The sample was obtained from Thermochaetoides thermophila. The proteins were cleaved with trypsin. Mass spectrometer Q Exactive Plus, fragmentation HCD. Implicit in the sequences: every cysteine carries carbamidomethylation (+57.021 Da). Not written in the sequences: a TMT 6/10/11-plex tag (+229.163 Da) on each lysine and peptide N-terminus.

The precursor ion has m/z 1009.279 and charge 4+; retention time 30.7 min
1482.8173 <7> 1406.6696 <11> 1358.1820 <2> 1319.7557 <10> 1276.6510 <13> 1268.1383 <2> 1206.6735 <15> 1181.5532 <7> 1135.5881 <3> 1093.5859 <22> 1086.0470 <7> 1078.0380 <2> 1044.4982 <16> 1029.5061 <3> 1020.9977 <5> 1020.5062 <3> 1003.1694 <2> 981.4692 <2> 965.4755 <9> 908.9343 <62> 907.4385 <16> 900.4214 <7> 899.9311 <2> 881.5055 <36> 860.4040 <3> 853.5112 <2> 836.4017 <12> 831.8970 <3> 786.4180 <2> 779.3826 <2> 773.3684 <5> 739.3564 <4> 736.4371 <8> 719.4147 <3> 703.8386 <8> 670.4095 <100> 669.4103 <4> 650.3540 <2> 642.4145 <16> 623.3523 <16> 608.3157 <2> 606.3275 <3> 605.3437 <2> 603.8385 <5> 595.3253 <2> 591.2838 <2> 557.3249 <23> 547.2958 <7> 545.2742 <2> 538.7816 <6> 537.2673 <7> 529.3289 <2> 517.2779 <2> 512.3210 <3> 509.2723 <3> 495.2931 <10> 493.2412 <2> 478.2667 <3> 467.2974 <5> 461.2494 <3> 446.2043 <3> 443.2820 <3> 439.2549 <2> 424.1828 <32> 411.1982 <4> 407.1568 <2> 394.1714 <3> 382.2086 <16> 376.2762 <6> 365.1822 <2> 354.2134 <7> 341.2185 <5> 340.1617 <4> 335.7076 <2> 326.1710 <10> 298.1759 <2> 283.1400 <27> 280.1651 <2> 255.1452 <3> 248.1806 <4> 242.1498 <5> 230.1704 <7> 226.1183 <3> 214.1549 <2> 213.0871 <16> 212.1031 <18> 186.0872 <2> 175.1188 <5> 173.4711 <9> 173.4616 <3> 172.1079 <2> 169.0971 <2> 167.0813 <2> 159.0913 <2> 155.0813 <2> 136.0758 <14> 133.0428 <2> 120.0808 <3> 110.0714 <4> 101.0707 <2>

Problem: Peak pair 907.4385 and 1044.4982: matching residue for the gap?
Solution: Between the peaks lies a gap of 137.0597, matching histidine (H), for which the residue mass is 137.0589.

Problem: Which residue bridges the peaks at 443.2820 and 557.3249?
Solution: The interval measures 114.0429 and matches asparagine (N), residue mass 114.0429.

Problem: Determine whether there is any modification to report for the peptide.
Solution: None to report.

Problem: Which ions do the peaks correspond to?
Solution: {"y1 +R": 175.1188, "y5": 461.2494, "y6 +F": 608.3157, "y8 +GN": 779.3826, "y9 +G": 836.4017, "y10 +A": 907.4385, "y11 +H": 1044.4982, "y12 +H": 1181.5532, "y12^2": 591.2838, "y14 +PQ": 1406.6696, "y14^2": 703.8386, "y15^2 +A": 739.3564, "y15^3": 493.2412, "y17^2 +GQ": 831.8970, "y18^2 +G": 860.4040, "y19^2 +P": 908.9343, "y20^2 +I": 965.4755, "y21^2 +Q": 1029.5061, "y22^2 +L": 1086.0470, "y23^2 +V": 1135.5881, "y26^2 +PGQ": 1276.6510, "y27^2 +Y": 1358.1820, "b2 +VN": 443.2820, "b3 +N": 557.3249, "b4 +I": 670.4095, "b6 +PN": 881.5055, "b8 +PD": 1093.5859, "b9 +L": 1206.6735, "b10 +I": 1319.7557, "b11 +Y": 1482.8173, "y19-H2O^2": 899.9311, "y19-NH3^2": 900.4214, "y21-H2O^2": 1020.5062, "y21-NH3^2": 1020.9977, "y26-NH3^2": 1268.1383, "a3": 529.3289, "a4": 642.4145, "a6": 853.5112, "internal PG": 155.0813, "internal AP": 169.0971, "internal GQ": 186.0872, "internal PN": 212.1031, "internal PD": 213.0871, "internal LQ-CO": 214.1549, "internal PQ": 226.1183, "internal LQ": 242.1498, "internal PGQ": 283.1400, "internal PDL": 326.1710, "internal PGGQ": 340.1617, "internal QVL": 341.2185, "internal PGQV": 382.2086, "internal PGGQA": 411.1982, "internal PNPD": 424.1828, "internal PDLI": 439.2549, "internal YPGQ": 446.2043, "internal PGQVL": 495.2931, "internal PNPDL": 537.2673, "internal PGQVLQ": 623.3523, "internal PNPDLI": 650.3540, "immonium Q": 101.0707, "immonium H": 110.0714, "immonium F": 120.0808, "immonium Y": 136.0758, "cleaved tag": 230.1704}

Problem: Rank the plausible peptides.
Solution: VNNIPNPDLIYPGQVLQIPGGQAPQHHAGGNFGASAR
Chance of being right: 0.99